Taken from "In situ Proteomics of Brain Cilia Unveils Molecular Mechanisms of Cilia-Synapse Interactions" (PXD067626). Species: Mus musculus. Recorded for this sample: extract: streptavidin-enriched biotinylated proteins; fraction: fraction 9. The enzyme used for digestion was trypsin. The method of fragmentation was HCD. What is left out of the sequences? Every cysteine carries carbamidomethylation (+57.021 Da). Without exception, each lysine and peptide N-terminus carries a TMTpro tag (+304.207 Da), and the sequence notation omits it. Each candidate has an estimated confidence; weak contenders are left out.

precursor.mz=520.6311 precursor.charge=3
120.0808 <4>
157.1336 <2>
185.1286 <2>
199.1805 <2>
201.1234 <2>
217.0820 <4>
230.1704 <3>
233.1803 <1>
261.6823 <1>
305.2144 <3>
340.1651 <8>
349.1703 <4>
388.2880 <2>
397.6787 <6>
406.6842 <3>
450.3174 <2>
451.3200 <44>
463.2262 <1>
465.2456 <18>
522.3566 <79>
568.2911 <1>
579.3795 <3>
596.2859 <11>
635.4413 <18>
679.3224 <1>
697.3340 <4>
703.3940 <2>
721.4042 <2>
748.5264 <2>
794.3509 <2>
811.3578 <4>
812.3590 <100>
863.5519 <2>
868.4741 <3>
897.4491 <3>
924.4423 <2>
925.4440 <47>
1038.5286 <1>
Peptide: CMTDLLAK
Confidence: confident
Runners-up: none close
Mods: only the fixed ones
Error: +0.4 ppm
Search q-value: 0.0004
Source protein: Receptor expression-enhancing protein 5 (Reep5, Q60870)
Location: 14-21
Organism: Mus musculus
Cleavage: one end was not made by the enzyme
Assignments:
  812.36 b4
  522.36 y2
  925.44 b5
  451.32 y1
  635.44 y3
  465.25 b1
  596.29 b2
  217.08 internal TD
  697.33 b3
  897.45 a5
  305.21 cleaved tag
  157.13 internal LA-CO
  185.13 internal LA
  794.35 b4-H2O
  863.55 y5
  748.53 y4
  679.32 b3-H2O
  1038.53 b6
  261.68 y2++
  568.29 a2